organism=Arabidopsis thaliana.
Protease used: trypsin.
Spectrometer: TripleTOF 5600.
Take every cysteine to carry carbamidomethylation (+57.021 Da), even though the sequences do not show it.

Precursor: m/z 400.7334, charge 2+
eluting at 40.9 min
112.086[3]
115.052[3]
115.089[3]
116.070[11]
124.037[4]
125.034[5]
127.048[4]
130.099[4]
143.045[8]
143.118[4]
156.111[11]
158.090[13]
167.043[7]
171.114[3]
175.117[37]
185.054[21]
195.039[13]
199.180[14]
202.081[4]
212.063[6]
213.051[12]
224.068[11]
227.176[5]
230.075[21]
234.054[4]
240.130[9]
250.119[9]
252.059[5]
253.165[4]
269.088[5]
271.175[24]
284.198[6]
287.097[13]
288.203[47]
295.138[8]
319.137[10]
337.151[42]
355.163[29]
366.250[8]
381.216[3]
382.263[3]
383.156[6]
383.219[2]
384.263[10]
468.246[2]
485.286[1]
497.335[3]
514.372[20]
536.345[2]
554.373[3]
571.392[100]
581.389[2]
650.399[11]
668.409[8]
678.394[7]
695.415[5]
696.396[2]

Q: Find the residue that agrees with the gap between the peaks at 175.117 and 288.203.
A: Peak-to-peak difference 113.086; matches leucine or isoleucine (L/I), residue mass 113.084.

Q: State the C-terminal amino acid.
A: That is arginine (R).

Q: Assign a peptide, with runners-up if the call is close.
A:
* NDGILLR, probability 90%

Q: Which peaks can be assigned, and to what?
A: 112.086 imm R-NH3 | 143.118 int. GI-CO | 158.090 y1-NH3 | 171.114 int. GI | 175.117 y1 | 199.180 int. IL-CO | 202.081 a2 | 212.063 b2-H2O | 213.051 b2-NH3 | 227.176 int. IL | 230.075 b2 | 269.088 b3-H2O | 271.175 y2-NH3 | 284.198 int. GIL | 287.097 b3 | 288.203 y2 | 383.156 b4-NH3 | 384.263 y3-NH3 | 497.335 y4-NH3 | 514.372 y4 | 554.373 y5-NH3 | 571.392 y5 | 668.409 y6-H2O

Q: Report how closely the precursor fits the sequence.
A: Taking 400.7349 as the calculated m/z, the error equals -3.7 ppm.

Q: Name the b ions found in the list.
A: b2 and b3.

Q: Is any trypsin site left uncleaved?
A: No missed sites.

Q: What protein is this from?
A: Farnesyl pyrophosphate synthase 1, mitochondrial (FPS1, Q09152), residues 162 to 168; number of other genes with the same peptide: 8.